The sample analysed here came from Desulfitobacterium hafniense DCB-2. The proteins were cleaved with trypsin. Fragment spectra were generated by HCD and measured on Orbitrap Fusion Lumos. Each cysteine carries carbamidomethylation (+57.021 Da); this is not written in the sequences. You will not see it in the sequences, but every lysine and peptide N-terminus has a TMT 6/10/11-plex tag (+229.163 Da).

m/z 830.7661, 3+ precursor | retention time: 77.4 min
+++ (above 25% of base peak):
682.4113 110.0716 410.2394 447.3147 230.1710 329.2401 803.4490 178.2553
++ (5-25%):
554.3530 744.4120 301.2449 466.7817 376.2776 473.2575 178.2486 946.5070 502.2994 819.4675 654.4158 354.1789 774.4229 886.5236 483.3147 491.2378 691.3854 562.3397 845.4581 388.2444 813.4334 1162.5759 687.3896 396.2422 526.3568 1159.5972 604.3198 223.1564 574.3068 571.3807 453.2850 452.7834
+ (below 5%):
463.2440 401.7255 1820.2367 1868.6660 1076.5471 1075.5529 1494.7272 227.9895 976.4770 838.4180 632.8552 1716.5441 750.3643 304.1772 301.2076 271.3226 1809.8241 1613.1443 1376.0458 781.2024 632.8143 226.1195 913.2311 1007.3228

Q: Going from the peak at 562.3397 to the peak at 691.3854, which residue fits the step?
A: The step is 129.0457; glutamate (E) has residue mass 129.0426 and matches it.

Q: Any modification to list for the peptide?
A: Yes. To be listed: oxidation on M15.

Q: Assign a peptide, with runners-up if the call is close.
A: VPGAQHLAFNSETAM[Oxidation]EDAK (secure)

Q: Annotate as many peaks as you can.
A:
376.2776: y1
447.3147: y2
562.3397: y3
691.3854: y4
838.4180: y5
329.2401: b1
483.3147: b3
554.3530: b4
682.4113: b5
819.4675: b6
410.2394: b6++
466.7817: b7++
502.2994: b8++
632.8552: b10++
774.4229: y5-CH4SO
845.4581: y6-CH4SO
946.5070: y7-CH4SO
1075.5529: y8-CH4SO
1162.5759: y9-CH4SO
1494.7272: y12-CH4SO
401.7255: b6-NH3++
301.2449: a1
526.3568: a4
654.4158: a5
226.1195: int. PGA
354.1789: int. PGAQ
491.2378: int. PGAQH
604.3198: int. PGAQHL
110.0716: imm H
230.1710: whole tag
1076.5471: y8-CH4SO isotope

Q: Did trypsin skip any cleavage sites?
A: Zero.